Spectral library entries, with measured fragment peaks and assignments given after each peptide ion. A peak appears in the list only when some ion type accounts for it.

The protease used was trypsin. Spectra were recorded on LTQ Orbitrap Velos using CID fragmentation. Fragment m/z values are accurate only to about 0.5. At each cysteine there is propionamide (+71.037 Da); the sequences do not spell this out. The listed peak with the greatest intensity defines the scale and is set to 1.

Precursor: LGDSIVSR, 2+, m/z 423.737
1. Mz 143.15, relInt 0.043, ion a2
2. Mz 171.05, relInt 0.160, ion b2
3. Mz 175.15, relInt 0.070, ion y1
4. Mz 262.15, relInt 0.223, ion y2
5. Mz 286.09, relInt 0.203, ion b3
6. Mz 355.18, relInt 0.085, ion b4-18
7. Mz 361.23, relInt 1.000, ion y3
8. Mz 362.28, relInt 0.044, ion y3 13C
9. Mz 373.18, relInt 0.196, ion b4
10. Mz 414.82, relInt 0.995, ion prec-18^2+
11. Mz 458.28, relInt 0.113, ion a5
12. Mz 468.32, relInt 0.295, ion b5-18
13. Mz 474.33, relInt 0.392, ion y4
14. Mz 486.34, relInt 0.560, ion b5
15. Mz 487.50, relInt 0.052, ion b5 13C
16. Mz 561.39, relInt 0.440, ion y5
17. Mz 567.39, relInt 0.048, ion b6-18
18. Mz 676.42, relInt 0.664, ion y6
19. Mz 677.44, relInt 0.044, ion y6 13C
20. Mz 715.48, relInt 0.064, ion y7-18
21. Mz 733.42, relInt 0.466, ion y7
Probability: 99%